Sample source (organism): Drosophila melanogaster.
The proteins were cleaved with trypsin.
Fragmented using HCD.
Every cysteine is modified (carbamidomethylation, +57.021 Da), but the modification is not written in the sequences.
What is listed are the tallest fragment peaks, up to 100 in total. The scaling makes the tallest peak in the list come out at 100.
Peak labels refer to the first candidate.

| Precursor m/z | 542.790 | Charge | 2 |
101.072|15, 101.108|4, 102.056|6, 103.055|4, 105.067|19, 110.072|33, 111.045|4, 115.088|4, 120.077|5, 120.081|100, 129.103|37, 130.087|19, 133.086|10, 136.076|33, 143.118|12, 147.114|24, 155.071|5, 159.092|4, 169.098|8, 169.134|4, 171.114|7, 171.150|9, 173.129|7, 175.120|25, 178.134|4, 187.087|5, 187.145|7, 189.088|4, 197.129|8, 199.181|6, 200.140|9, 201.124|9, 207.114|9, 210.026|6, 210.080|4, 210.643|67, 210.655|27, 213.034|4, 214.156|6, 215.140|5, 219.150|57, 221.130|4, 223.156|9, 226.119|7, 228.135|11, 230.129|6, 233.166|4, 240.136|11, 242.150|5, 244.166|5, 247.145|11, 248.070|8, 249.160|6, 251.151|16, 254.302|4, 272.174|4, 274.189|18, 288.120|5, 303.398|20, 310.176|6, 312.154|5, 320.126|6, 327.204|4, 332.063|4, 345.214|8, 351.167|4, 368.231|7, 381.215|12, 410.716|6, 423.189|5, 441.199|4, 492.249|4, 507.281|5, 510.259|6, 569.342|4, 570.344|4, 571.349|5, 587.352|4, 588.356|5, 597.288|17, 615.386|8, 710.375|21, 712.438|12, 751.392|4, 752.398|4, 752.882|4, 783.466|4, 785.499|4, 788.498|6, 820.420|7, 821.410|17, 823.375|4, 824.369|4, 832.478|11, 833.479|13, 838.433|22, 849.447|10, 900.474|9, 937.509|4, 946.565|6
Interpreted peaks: 147.114 -> y1; 310.176 -> y2; 381.215 -> y3; 510.259 -> y4; 597.288 -> y5; 710.375 -> y6; 838.433 -> y7; 937.509 -> y8; 247.145 -> b2; 129.103 -> y1-H2O; 130.087 -> y1-NH3; 492.249 -> y4-H2O; 820.420 -> y7-H2O; 821.410 -> y7-NH3; 410.716 -> y7-H2O++; 219.150 -> a2; 288.120 -> int(SEA); 101.072 -> immonium Q; 101.108 -> immonium K; 102.056 -> immonium E; 120.081 -> immonium F; 136.076 -> immonium Y
Sequences that fit:
- FVQISEAYK	0.99
Theoretical neutral mass: 1083.5601 Da
Share of listed intensity explained: 40%
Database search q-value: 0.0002
Source protein: DnaJ-like protein 60 (DnaJ-60, P92029)
Residues: 70-78
Species: Drosophila melanogaster
Observed mass: 1083.565 Da
Order not shown by the fragments: none